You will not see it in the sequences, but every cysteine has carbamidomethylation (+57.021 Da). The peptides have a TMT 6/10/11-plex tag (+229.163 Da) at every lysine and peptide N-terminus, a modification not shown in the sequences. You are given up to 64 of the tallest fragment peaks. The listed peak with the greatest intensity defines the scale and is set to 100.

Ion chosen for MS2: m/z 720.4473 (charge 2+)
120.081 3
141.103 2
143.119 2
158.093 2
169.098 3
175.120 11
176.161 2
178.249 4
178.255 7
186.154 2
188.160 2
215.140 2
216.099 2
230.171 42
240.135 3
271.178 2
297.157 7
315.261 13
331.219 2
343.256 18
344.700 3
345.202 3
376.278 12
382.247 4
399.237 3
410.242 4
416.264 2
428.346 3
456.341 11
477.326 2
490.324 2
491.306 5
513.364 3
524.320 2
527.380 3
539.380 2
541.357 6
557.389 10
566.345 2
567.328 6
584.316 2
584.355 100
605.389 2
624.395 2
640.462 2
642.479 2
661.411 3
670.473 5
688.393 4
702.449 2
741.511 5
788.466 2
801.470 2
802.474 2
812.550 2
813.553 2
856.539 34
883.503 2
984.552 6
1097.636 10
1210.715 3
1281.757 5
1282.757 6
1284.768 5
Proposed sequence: ILTLADPAAGIR
How sure: near certain, 99%
Alternative assignments: none found
Elemental formula: C62[13C]4H115N16[15N]O18 | Theoretical neutral mass: 1438.8711 Da | Error: +6.2 ppm | Share of listed intensity explained: 72% | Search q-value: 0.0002 | Protein match: Polynucleotide adenylyltransferase region (Dhaf_2393, B8FTI8) | Position in protein: 186-197 | Organism: Desulfitobacterium hafniense
Assigned peaks: [(141.103, "PA-CO internal"), (158.093, "y1-NH3"), (169.098, "PA internal"), (175.120, "y1"), (215.140, "LT internal"), (230.171, "tag ion"), (240.135, "PAA internal"), (271.178, "y2-NH3"), (297.157, "PAAG internal"), (315.261, "a1"), (343.256, "b1"), (399.237, "y4-NH3"), (410.242, "PAAGI internal"), (416.264, "y4"), (428.346, "a2"), (456.341, "b2"), (539.380, "b3-H2O"), (557.389, "b3"), (567.328, "y6-NH3"), (584.355, "y6"), (642.479, "a4"), (670.473, "b4"), (741.511, "b5"), (856.539, "b6"), (883.503, "y9"), (984.552, "y10"), (1097.636, "y11")]

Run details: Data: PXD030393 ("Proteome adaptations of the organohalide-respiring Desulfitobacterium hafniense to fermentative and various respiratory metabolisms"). Sample source (organism): Desulfitobacterium hafniense DCB-2. Sample conditions: strain: DCB-2; material: cells; extract: OFF-Gel peptide fraction; fraction: 07. Protease: trypsin. Acquisition details: instrument Orbitrap Fusion Lumos, fragmentation HCD.